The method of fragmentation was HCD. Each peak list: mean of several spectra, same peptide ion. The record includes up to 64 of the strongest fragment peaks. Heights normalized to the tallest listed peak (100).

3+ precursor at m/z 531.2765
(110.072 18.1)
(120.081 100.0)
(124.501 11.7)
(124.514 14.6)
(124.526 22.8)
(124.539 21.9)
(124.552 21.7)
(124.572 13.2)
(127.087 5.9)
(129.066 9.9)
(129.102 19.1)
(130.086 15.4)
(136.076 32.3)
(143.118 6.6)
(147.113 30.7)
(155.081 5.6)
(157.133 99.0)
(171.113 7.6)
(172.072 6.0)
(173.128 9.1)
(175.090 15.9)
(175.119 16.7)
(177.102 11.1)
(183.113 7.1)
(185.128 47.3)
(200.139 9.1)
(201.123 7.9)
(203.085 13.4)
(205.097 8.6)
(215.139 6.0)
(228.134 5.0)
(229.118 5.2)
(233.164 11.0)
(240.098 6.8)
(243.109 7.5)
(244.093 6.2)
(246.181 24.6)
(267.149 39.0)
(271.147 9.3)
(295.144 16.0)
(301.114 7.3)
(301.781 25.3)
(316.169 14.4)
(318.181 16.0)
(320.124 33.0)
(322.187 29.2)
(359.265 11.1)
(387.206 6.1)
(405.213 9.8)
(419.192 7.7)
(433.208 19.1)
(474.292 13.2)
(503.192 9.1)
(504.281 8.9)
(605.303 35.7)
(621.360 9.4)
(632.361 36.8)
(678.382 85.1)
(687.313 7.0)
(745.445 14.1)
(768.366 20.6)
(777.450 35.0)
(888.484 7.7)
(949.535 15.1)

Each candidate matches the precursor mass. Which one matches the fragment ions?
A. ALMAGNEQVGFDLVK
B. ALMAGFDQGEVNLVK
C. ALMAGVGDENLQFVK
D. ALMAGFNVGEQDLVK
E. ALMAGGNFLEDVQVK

ALMAGNEQVGFDLVK, option A.

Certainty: 99%
Fragment matches:
120.081 F immonium
129.066 internal-AG
129.102 y(1)-H2O
130.086 y(1)-NH3
147.113 y(1)
157.133 a(2)
172.072 internal-GN
175.090 internal-MA-CO
177.102 internal-GF-CO
185.128 b(2)
200.139 internal-QV-CO
201.123 internal-DL-CO
203.085 internal-MA
205.097 internal-GF
228.134 internal-QV
229.118 internal-DL
243.109 internal-AGN
244.093 internal-NE
246.181 y(2)
301.114 internal-GNE
316.169 b(3)
320.124 internal-GFD
359.265 y(3)
387.206 b(4)
419.192 internal-VGFD
433.208 internal-GFDL
474.292 y(4)
621.360 y(5)
678.382 y(6)
687.313 b(7)
777.450 y(7)
888.484 y(8)-NH3